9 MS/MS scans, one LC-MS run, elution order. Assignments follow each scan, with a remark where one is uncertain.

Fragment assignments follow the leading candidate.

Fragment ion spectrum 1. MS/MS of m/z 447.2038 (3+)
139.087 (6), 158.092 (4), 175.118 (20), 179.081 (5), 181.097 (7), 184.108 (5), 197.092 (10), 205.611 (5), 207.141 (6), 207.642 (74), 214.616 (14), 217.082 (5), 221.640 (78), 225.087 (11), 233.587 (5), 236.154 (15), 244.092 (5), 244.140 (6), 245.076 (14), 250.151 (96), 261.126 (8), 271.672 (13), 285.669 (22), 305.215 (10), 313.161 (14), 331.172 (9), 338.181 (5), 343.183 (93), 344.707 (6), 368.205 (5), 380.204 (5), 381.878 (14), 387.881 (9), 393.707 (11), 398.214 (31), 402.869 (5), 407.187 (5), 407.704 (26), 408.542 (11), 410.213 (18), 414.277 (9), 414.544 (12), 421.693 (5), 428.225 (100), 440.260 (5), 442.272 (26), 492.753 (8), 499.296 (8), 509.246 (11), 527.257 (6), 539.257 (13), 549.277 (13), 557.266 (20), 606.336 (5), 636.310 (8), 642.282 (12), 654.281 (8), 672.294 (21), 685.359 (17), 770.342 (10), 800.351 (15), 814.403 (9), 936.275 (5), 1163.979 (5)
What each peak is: 175.118 [y1+], 442.272 [b1+], 221.640 [b1++], 499.296 [b2+], 250.151 [b2++], 285.669 [b3++], 685.359 [b4+], 343.183 [b4++], 814.403 [b5+], 407.704 [b5++], 158.092 [y1-NH3+], 244.140 [y2-H3PO4+], 331.172 [y3-H3PO4+], 428.225 [y4-H3PO4+], 214.616 [y4-H3PO4++], 557.266 [y5-H3PO4+], 672.294 [y6-H3PO4+], 800.351 [y8-H3PO4+], 414.277 [a1+], 414.544 [p-H3PO4+++], 217.082 [internal DE-CO], 244.092 [internal GAD], 245.076 [internal DE], 305.215 [cleaved tag]
Likeliest peptide: [TMTpro]-HGADEPSS[Phospho]R
Confidence in the match: 0.70
Competing matches: [TMTpro]-HGADEPS[Phospho]SR (0.25)
The doubt is over which residue is modified.
Protein match: Rho guanine nucleotide exchange factor 37 (ARHGEF37, A1IGU5)
Protein positions: 4-12

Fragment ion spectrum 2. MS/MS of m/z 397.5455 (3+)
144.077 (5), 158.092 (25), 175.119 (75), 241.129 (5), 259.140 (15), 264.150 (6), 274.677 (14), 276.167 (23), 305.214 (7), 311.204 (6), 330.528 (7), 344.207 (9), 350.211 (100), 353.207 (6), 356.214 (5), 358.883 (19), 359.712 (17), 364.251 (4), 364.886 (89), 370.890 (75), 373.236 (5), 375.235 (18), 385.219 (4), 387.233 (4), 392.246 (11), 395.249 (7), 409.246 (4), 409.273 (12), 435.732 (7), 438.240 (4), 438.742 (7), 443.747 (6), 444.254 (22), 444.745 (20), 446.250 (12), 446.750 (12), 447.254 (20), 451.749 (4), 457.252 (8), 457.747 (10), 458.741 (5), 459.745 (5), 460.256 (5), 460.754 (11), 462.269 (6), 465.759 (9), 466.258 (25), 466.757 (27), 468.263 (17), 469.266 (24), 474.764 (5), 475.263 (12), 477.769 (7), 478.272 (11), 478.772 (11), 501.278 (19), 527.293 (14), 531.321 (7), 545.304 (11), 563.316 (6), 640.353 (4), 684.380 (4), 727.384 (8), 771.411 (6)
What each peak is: 175.119 [y1+], 276.167 [y2+], 375.235 [y3+], 392.246 [b1+], 274.677 [b2++], 158.092 [y1-NH3+], 259.140 [y2-NH3+], 444.254 [y4-H3PO4+], 545.304 [y5-H3PO4+], 531.321 [b2-NH3+], 359.712 [b4-H3PO4++], 409.246 [b5-H3PO4++], 364.251 [a1+], 364.886 [p-H3PO4+++], 305.214 [cleaved tag]
Likeliest peptide: [TMTpro]-SRTS[Phospho]VTR
Confidence in the match: 0.65
Competing matches: [TMTpro]-SRT[Phospho]SVTR (0.30)
The doubt is over which residue is modified.
Protein match: Serine/arginine repetitive matrix protein 2 (SRRM2, Q9UQ35)
Protein positions: 1902-1908

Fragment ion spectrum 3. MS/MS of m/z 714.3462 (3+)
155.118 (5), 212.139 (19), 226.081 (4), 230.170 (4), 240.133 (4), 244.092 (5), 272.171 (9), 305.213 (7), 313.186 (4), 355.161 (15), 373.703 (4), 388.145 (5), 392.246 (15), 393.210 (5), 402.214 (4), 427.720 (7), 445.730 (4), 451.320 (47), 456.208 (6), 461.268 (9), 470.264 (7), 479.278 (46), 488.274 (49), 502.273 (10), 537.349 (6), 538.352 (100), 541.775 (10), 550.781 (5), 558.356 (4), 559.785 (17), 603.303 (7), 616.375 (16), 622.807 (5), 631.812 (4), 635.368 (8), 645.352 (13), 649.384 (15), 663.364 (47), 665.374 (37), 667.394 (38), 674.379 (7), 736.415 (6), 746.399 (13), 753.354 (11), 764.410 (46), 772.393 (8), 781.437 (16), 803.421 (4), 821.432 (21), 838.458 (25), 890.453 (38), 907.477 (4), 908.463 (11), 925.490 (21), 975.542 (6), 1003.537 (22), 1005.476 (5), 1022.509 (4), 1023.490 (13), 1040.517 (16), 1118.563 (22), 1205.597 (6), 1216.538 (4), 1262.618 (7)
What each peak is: 451.320 [y1+], 538.352 [y2+], 667.394 [y3+], 781.437 [y4+], 838.458 [y5+], 925.490 [y6+], 1040.517 [y7+], 392.246 [b1+], 479.278 [b2+], 663.364 [b4+], 764.410 [b5+], 821.432 [b6+], 1216.538 [b9+], 649.384 [y3-H2O+], 907.477 [y6-H2O+], 908.463 [y6-NH3+], 1022.509 [y7-H2O+], 1023.490 [y7-NH3+], 461.268 [b2-H2O+], 645.352 [b4-H2O+], 746.399 [b5-H2O+], 803.421 [b6-H2O+], 890.453 [b7-H3PO4+], 1003.537 [b8-H3PO4+], 1118.563 [b9-H3PO4+], 1205.597 [b10-H3PO4+], 1262.618 [b11-H3PO4+], 635.368 [a4+], 736.415 [a5+], 226.081 [internal NE-H2O], 244.092 [internal NE], 388.145 [internal SGNE], 305.213 [cleaved tag]
Likeliest peptide: [TMTpro]-SSPSTGS[Phospho]LDSGNESK[TMTpro]
Confidence in the match: 0.85
Competing matches: [TMTpro]-SSPST[Phospho]GSLDSGNESK[TMTpro] (0.10)
The doubt is over which residue is modified.
PTMs: a TMTpro tag on the N-terminus, phosphorylation on S7 and a TMTpro tag on K15
Theoretical neutral mass: 2140.0182 Da
Protein match: Arf-GAP with coiled-coil, ANK repeat and PH domain-containing protein 2 (ACAP2, Q15057)
Protein positions: 378-392

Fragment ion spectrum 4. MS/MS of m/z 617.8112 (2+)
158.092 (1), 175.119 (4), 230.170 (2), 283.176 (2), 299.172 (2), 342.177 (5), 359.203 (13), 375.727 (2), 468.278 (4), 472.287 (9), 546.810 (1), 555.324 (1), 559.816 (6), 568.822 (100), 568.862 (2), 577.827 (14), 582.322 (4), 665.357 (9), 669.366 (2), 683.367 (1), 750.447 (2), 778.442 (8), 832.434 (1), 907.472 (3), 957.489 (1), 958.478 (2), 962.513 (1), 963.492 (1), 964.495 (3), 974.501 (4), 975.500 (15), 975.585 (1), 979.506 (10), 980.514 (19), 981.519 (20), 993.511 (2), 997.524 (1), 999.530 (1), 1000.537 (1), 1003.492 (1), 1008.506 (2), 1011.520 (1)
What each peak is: 175.119 [y1+], 359.203 [y3+], 472.287 [y4+], 468.278 [b1+], 582.322 [b2+], 158.092 [y1-NH3+], 342.177 [y3-NH3+], 555.324 [y5-H3PO4+], 669.366 [y6-H3PO4+], 665.357 [b3-H3PO4+], 778.442 [b4-H3PO4+], 568.822 [p-H3PO4++]
Likeliest peptide: [TMTpro]-YNT[Phospho]LPSR
Confidence in the match: 0.99
PTMs: a TMTpro tag on the N-terminus and phosphorylation on T3
Theoretical neutral mass: 1233.6079 Da
Protein match: Formin-like protein 2 (FMNL2, Q96PY5)
Protein positions: 200-206

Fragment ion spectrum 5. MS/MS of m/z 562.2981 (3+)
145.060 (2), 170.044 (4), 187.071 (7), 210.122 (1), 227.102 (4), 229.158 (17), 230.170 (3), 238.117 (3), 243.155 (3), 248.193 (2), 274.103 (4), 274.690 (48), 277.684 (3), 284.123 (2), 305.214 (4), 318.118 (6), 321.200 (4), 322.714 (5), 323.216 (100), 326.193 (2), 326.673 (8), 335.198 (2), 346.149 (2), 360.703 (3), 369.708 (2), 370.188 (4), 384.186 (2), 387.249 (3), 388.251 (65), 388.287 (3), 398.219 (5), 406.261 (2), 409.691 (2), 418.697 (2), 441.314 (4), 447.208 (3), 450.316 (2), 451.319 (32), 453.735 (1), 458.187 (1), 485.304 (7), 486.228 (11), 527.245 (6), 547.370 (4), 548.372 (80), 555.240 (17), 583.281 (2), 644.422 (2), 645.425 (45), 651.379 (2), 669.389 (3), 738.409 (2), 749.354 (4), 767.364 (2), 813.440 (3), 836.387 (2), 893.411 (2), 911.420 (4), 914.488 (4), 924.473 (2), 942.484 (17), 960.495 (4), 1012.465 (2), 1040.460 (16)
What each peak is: 451.319 [y1+], 548.372 [y2+], 274.690 [y2++], 645.425 [y3+], 323.216 [y3++], 486.228 [b1+], 583.281 [b2+], 767.364 [b4+], 911.420 [b6+], 1040.460 [b7+], 485.304 [b2-H3PO4+], 669.389 [b4-H3PO4+], 749.354 [b4-H2O+], 836.387 [b5-H2O+], 813.440 [b6-H3PO4+], 893.411 [b6-H2O+], 942.484 [b7-H3PO4+], 1012.465 [a7+], 145.060 [internal SG], 187.071 [internal GE], 227.102 [internal EP], 274.103 [internal SGE], 284.123 [internal GEP], 458.187 [internal PSSGE], 555.240 [internal PPSSGE], 305.214 [cleaved tag]
Likeliest peptide: [TMTpro]-T[Phospho]PPSSGEPPK[TMTpro]
Confidence in the match: 0.99
PTMs: a TMTpro tag on the N-terminus, phosphorylation on T1 and a TMTpro tag on K10
Theoretical neutral mass: 1683.8730 Da
Protein match: Microtubule-associated protein tau (MAPT, P10636)
Protein positions: 498-507

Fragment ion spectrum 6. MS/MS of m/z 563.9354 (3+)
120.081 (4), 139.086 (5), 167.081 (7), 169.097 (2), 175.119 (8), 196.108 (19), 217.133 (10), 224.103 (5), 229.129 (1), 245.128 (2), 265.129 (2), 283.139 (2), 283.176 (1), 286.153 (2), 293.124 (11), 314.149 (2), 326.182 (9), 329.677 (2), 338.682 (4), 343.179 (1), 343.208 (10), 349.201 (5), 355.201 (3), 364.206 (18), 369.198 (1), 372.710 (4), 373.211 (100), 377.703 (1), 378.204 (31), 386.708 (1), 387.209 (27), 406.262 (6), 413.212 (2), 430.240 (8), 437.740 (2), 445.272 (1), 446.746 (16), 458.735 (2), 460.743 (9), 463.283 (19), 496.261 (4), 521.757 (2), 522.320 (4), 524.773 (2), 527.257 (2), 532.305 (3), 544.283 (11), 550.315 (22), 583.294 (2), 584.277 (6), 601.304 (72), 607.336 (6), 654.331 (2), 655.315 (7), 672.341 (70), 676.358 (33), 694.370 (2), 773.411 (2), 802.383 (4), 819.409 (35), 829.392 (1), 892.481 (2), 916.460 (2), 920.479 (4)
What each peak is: 175.119 [y1+], 343.208 [y3+], 430.240 [y4+], 544.283 [y5+], 601.304 [y6+], 672.341 [y7+], 819.409 [y8+], 916.460 [y9+], 458.735 [y9++], 406.262 [b1+], 463.283 [b2+], 550.315 [b3+], 607.336 [b4+], 229.129 [y2-NH3+], 326.182 [y3-NH3+], 413.212 [y4-NH3+], 527.257 [y5-NH3+], 583.294 [y6-H2O+], 584.277 [y6-NH3+], 654.331 [y7-H2O+], 655.315 [y7-NH3+], 802.383 [y8-NH3+], 521.757 [y11-H3PO4++], 445.272 [b2-H2O+], 532.305 [b3-H2O+], 676.358 [b5-H3PO4+], 773.411 [b6-H3PO4+], 920.479 [b7-H3PO4+], 522.320 [a3+], 169.097 [internal PA], 217.133 [internal PF-CO], 245.128 [internal PF], 120.081 [Imm-F]
Likeliest peptide: [TMTpro]-TGSGS[Phospho]PFAGNSPAR
Confidence in the match: 0.99
PTMs: a TMTpro tag on the N-terminus and phosphorylation on S5
Theoretical neutral mass: 1688.7844 Da
Protein match: Zinc finger CCCH domain-containing protein 4 (ZC3H4, Q9UPT8)
Protein positions: 1265-1278

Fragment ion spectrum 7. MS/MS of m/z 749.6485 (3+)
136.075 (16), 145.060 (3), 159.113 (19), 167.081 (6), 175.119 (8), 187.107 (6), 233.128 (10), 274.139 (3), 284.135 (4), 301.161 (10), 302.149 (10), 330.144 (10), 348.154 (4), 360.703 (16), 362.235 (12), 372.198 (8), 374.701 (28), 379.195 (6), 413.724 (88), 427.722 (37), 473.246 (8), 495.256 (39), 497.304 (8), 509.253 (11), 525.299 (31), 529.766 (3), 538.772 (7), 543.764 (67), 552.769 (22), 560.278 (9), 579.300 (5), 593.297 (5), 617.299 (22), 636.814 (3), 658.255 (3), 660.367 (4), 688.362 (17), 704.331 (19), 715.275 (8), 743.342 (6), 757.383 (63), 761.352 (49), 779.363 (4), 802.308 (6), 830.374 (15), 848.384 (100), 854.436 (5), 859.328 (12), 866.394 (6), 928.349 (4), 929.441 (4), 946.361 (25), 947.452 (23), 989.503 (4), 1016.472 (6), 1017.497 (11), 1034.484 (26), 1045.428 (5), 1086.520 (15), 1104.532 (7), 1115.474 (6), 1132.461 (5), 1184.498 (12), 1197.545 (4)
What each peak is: 175.119 [y1+], 658.255 [y6+], 715.275 [y7+], 802.308 [y8+], 859.328 [y9+], 946.361 [y10+], 1045.428 [y11+], 1132.461 [y12+], 362.235 [b1+], 525.299 [b2+], 688.362 [b3+], 1115.474 [b6+], 301.161 [y3-H3PO4+], 372.198 [y4-H3PO4+], 473.246 [y5-H3PO4+], 560.278 [y6-H3PO4+], 617.299 [y7-H3PO4+], 704.331 [y8-H3PO4+], 761.352 [y9-H3PO4+], 848.384 [y10-H3PO4+], 928.349 [y10-H2O+], 947.452 [y11-H3PO4+], 1034.484 [y12-H3PO4+], 1197.545 [y13-H3PO4+], 757.383 [b4-H3PO4+], 854.436 [b5-H3PO4+], 1017.497 [b6-H3PO4+], 1104.532 [b7-H3PO4+], 1184.498 [b7-H2O+], 497.304 [a2+], 660.367 [a3+], 145.060 [internal SG], 159.113 [internal SV-CO], 187.107 [internal SV], 274.139 [internal SVS], 330.144 [internal PYS-H2O], 348.154 [internal PYS], 136.075 [Imm-Y]
Likeliest peptide: [TMTpro]-GYYS[Phospho]PYSVSGSGSTAGS[Phospho]R
Confidence in the match: 0.95
PTMs: a TMTpro tag on the N-terminus, phosphorylation on S4 and phosphorylation on S17
Theoretical neutral mass: 2245.9255 Da
Protein match: Plectin (PLEC, Q15149)
Protein positions: 4610-4627

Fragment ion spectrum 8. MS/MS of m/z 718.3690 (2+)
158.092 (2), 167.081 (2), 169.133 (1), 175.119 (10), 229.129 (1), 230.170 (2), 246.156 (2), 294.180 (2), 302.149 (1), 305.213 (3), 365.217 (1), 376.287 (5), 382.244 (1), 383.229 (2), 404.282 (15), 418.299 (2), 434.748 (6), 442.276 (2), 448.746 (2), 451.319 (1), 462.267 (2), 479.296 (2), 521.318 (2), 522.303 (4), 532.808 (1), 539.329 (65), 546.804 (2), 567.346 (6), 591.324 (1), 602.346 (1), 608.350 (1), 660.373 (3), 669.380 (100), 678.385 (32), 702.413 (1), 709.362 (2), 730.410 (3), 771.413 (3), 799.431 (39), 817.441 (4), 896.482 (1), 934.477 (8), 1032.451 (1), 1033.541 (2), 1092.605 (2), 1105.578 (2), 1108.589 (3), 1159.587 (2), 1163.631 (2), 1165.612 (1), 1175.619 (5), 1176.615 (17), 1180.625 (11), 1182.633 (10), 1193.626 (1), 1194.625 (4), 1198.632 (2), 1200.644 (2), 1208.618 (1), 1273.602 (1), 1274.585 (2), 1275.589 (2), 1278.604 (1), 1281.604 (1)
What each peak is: 175.119 [y1+], 246.156 [y2+], 442.276 [y4+], 539.329 [y5+], 1032.451 [y8+], 404.282 [b1+], 567.346 [b2+], 730.410 [b3+], 158.092 [y1-NH3+], 229.129 [y2-NH3+], 522.303 [y5-NH3+], 608.350 [y6-H3PO4+], 771.413 [y7-H3PO4+], 934.477 [y8-H3PO4+], 799.431 [b4-H3PO4+], 896.482 [b5-H3PO4+], 1092.605 [b7-H3PO4+], 1163.631 [b8-H3PO4+], 376.287 [a1+], 702.413 [a3+], 669.380 [p-H3PO4++], 709.362 [p-H2O++], 294.180 [internal PPV], 365.217 [internal PPVA], 305.213 [cleaved tag]
Likeliest peptide: [TMTpro]-VYYS[Phospho]PPVAR
Confidence in the match: 0.99
PTMs: a TMTpro tag on the N-terminus and phosphorylation on S4
Theoretical neutral mass: 1434.7233 Da
Protein match: Microtubule cross-linking factor 2 (MTCL2, O94964)
Protein positions: 1252-1260

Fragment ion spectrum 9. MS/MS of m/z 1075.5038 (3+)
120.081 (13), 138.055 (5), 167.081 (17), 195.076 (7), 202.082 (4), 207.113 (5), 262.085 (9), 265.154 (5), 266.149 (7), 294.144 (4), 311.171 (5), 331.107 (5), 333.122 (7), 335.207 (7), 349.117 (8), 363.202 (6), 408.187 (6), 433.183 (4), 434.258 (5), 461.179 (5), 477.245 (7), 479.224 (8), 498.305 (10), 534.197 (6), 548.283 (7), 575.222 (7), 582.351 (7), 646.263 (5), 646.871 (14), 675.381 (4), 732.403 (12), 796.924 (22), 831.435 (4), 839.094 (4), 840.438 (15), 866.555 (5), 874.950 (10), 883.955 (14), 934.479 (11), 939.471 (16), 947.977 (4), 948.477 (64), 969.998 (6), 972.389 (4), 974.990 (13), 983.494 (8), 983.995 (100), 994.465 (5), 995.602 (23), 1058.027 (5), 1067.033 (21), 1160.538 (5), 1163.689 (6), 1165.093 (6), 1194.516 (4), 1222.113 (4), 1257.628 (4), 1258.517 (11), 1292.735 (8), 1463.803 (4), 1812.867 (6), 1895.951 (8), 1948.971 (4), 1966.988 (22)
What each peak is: 265.154 [y2+], 994.465 [y9+], 1258.517 [y11+], 434.258 [b1+], 866.555 [b2+], 995.602 [b3+], 498.305 [b3++], 1163.689 [b5+], 582.351 [b5++], 1292.735 [b6+], 646.871 [b6++], 675.381 [b7++], 1463.803 [b8+], 732.403 [b8++], 796.924 [b9++], 840.438 [b10++], 883.955 [b11++], 1895.951 [b12+], 948.477 [b12++], 1966.988 [b13+], 983.995 [b13++], 1160.538 [y11-H3PO4+], 1194.516 [y11-CH4SO+], 831.435 [b10-H2O++], 874.950 [b11-H2O++], 939.471 [b12-H2O++], 1948.971 [b13-H2O+], 974.990 [b13-H2O++], 1067.033 [b15-H3PO4++], 1165.093 [b17-H3PO4++], 1222.113 [b18-H3PO4++], 1257.628 [b19-H3PO4++], 202.082 [internal NS], 262.085 [internal M[Oxidation]N], 311.171 [internal PVN], 331.107 [internal M[Oxidation]NS-H2O], 333.122 [internal NAM[Oxidation]], 349.117 [internal M[Oxidation]NS], 461.179 [internal PS[Phospho]PV], 575.222 [internal PS[Phospho]PVN], 646.263 [internal PS[Phospho]PVNA], 120.081 [Imm-F]
Likeliest peptide: [TMTpro]-EK[TMTpro]EPAEGNESSEAPS[Phospho]PVNAM[Oxidation]NSFV
Confidence in the match: 0.99
PTMs: a TMTpro tag on the N-terminus, a TMTpro tag on K2, phosphorylation on S15 and oxidation on M20
Theoretical neutral mass: 3223.4878 Da
Protein match: Neuronal cell adhesion molecule (NRCAM, Q92823)
Protein positions: 1281-1304

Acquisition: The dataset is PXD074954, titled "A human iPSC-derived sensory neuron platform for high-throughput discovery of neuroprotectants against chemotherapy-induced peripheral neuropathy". The biological material was derived from Homo sapiens. The study builds a human iPSC-derived sensory neuron model of paclitaxel-induced axon degeneration and screens kinase inhibitors for neuroprotection, identifying STE20 kinases (MAP4K4, MINK1, TNIK) as targets. This dataset holds the 24 high-pH reversed-phase fractions of one TMTpro 18plex phosphoproteome multiplex, in which the compared conditions are mixed within each run. Sample details: run type: fraction series; extract: Fe-NTA phosphopeptide enrichment; fraction: 23. Enzyme: trypsin. Precursors were fragmented using HCD; instrument: Orbitrap Ascend.